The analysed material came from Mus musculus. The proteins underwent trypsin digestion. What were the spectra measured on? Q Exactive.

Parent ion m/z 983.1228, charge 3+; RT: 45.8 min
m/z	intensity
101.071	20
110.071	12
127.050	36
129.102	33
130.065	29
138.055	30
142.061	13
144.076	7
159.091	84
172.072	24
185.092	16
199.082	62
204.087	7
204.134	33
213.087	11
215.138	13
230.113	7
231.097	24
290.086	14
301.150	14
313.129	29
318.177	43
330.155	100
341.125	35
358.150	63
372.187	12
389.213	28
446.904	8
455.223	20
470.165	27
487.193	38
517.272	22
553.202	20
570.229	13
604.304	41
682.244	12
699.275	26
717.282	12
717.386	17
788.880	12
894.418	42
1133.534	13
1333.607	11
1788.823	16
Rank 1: [Carbamidomethyl]-NWETEITTQPDGGKAENC[Carbamidomethyl]AALSGAANGK (very low, 35%)
Measured neutral mass: 2946.347 Da
Peak annotations:
  101.071 imm. Q
  129.102 y1-H2O+
  144.076 a1+
  159.091 imm. W
  172.072 b1+
  185.092 int PD-CO
  204.134 y2+
  213.087 int PD
  215.138 int IT
  230.113 int TQ
  231.097 int ET
  301.150 y3-NH3+
  318.177 y3+
  330.155 a2+
  341.125 b2-NH3+
  358.150 b2+
  372.187 y4-NH3+
  389.213 y4+
  455.223 int PDGGK
  470.165 b3-NH3+
  487.193 b3+
  517.272 y6+
  570.229 b4-H2O+
  604.304 y7+
  699.275 b5-H2O+
  717.282 b5+
  717.386 y8+
  894.418 y19++
  1133.534 y12+
  1333.607 y14+